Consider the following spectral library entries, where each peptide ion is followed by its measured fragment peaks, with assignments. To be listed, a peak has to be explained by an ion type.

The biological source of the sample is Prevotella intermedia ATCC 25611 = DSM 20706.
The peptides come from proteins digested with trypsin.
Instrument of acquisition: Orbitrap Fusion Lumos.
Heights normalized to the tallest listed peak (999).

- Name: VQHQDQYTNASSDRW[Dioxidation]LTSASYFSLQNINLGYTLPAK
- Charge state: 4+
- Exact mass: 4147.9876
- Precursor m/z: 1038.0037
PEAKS
110.071 105 [immonium H]; 120.081 248 [immonium F]; 129.102 91 [y1-H2O]; 130.086 81 [y1-NH3]; 136.076 422 [immonium Y]
147.113 265 [y1]; 169.096 94 [int PA]; 218.150 138 [y2]; 228.134 184 [b2]; 242.149 87 [int LQ]
266.124 99 [int QH]; 315.203 999 [y3]; 365.194 233 [b3]; 428.286 199 [y4]; 529.331 189 [y5]
608.278 117 [b5]; 749.419 290 [y7]; 815.863 119 [b14++]; 924.896 135 [b15++]; 976.549 370 [y9]
981.436 116 [b16++]; 1031.962 144 [b17++]; 1075.478 142 [b18++]; 1145.516 269 [b20-H2O++]; 1146.009 417 [b20-NH3++]
1203.673 279 [y11]; 1331.736 221 [y12]; 1344.098 152 [b23-H2O++]
Confidence in the match: very likely, 85%

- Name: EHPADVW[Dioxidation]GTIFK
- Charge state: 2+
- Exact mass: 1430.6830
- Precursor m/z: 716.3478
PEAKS
110.071 117 [immonium H]; 120.081 59 [immonium F]; 129.102 165 [y1-H2O]; 130.086 42 [y1-NH3]; 141.102 28 [int PA-CO]
147.113 145 [y1]; 169.097 42 [int PA]; 215.103 15 [int DV]; 235.119 29 [int HP]; 239.114 154 [a2]
249.098 791 [b2-H2O]; 254.150 34 [int GTI-H2O]; 267.109 999 [b2]; 272.160 24 [int GTI]; 276.098 17 [int W[Dioxidation]G]
276.171 31 [y2-H2O]; 284.124 153 [int PAD]; 294.181 201 [y2]; 346.151 14 [b3-H2O]; 364.161 30 [b3]
383.193 116 [int PADV]; 407.266 38 [y3]; 417.188 22 [b4-H2O]; 425.178 15 [b7-H2O++]; 508.314 32 [y4]
532.216 63 [b5-H2O]; 547.326 35 [y5-H2O]; 550.227 16 [b5]; 565.335 377 [y5]; 583.299 72 [y10++]
601.262 212 [int PADVW[Dioxidation]]; 631.283 47 [b6-H2O]; 642.823 29 [y11-H2O++]; 649.295 52 [b6]; 651.829 30 [y11++]
658.281 29 [int PADVW[Dioxidation]G]; 707.342 40 [precursor-H2O++]; 765.394 44 [y6-H2O]; 783.404 51 [y6]; 849.355 38 [b7-H2O]
867.364 23 [b7]; 882.472 68 [y7]; 997.498 77 [y8]; 1007.419 26 [b9-H2O]; 1025.432 22 [b9]
1068.533 73 [y9]; 1120.508 14 [b10-H2O]; 1138.521 16 [b10]; 1147.578 107 [y10-H2O]; 1165.588 775 [y10]
Confidence in the match: very likely, 90%

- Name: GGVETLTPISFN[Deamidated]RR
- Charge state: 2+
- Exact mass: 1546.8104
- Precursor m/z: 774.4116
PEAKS
112.087 104 [immonium R-NH3]; 175.119 616 [y1]; 214.119 367 [b3]; 215.139 214 [int TL]; 229.117 74 [int VE]
286.140 56 [int GVE]; 298.176 96 [int PIS]; 312.156 118 [int VET-H2O]; 313.210 185 [y2-H2O]; 314.193 120 [y2-NH3]
315.166 151 [a4]; 330.168 74 [int VET]; 331.221 999 [y2]; 343.162 226 [b4]; 426.199 208 [b5-H2O]
444.210 131 [b5]; 445.747 344 [y7++]; 496.270 214 [y8++]; 539.284 314 [b6-H2O]; 557.294 161 [b6]
560.273 253 [int PISFN[Deamidated]]; 603.338 483 [y10++]; 640.331 167 [b7-H2O]; 658.343 161 [b7]; 662.338 125 [y5-H2O]
663.321 125 [y5-NH3]; 667.861 167 [y11++]; 680.350 127 [y5]; 716.371 110 [int PISFN[Deamidated]R]; 717.393 68 [y12++]
765.410 455 [precursor-H2O++]; 872.477 398 [y7-H2O]; 873.462 864 [y7-NH3]; 890.488 420 [y7]; 973.525 101 [y8-H2O]
974.512 333 [y8-NH3]; 991.532 133 [y8]; 1087.591 203 [y9-NH3]; 1188.645 147 [y10-NH3]; 1205.672 73 [y10]
1217.609 81 [b12]
Confidence in the match: near certain, 99%